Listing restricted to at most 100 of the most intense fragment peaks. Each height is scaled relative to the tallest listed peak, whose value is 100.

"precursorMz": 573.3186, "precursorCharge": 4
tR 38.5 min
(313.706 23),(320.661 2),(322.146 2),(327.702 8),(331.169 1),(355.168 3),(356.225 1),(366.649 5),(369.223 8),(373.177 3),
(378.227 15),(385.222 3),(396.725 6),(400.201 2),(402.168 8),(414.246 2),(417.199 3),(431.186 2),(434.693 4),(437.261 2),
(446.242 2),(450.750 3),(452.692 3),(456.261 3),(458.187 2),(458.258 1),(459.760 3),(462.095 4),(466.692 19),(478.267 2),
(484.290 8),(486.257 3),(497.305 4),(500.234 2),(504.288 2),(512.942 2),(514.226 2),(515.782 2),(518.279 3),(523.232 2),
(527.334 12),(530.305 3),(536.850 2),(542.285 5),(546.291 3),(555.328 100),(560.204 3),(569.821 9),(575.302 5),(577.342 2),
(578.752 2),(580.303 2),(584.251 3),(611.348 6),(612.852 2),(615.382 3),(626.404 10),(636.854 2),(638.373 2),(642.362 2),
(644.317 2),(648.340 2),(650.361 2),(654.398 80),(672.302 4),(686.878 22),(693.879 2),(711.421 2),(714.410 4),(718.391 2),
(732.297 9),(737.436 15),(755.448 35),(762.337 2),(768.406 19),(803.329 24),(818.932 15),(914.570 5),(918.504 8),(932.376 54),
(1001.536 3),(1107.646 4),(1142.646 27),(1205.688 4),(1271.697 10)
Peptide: VIRDAVTYTEHAKRKTVTAM [very high]
Modified residues: none
Elemental formula: C99H168N30O30S
Monoisotopic mass: 2289.2263 Da
Explained intensity: 59%
Cleavages seen: 10 of 19
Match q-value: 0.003
Order not shown by the fragments: V1-D4, H11-R14, K15-V17, T18-A19
Peak annotations: y3 at 322.146, b6^2 at 327.702, b7-H2O^2 at 369.223, b7^2 at 378.227, int IRD at 385.222, b8-H2O^2 at 450.750, int IRDA at 456.261, y12^3 at 458.258, b8^2 at 459.760, b4 at 484.290, a5 at 527.334, y14^3 at 546.291, b5 at 555.328, a6 at 626.404, y6 at 650.361, b6 at 654.398, y12^2 at 686.878, b19^3 at 714.410, b7-H2O at 737.436, b7 at 755.448, y13^2 at 768.406, y14^2 at 818.932, b8 at 918.504, b9-H2O at 1001.536, y10 at 1142.646, y11 at 1271.697

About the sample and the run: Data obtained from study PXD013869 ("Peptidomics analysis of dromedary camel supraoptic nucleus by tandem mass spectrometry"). Sample organism: Camelus dromedarius. Experimental condition: run type: fraction series; material: supraoptic nucleus; setting: winter; extract: aqueous 2,5-dihydroxybenzoic acid extract, C18 HPLC fraction. Sample preparation did not include digestion with a protease. The experiment used impact HD as its mass spectrometer.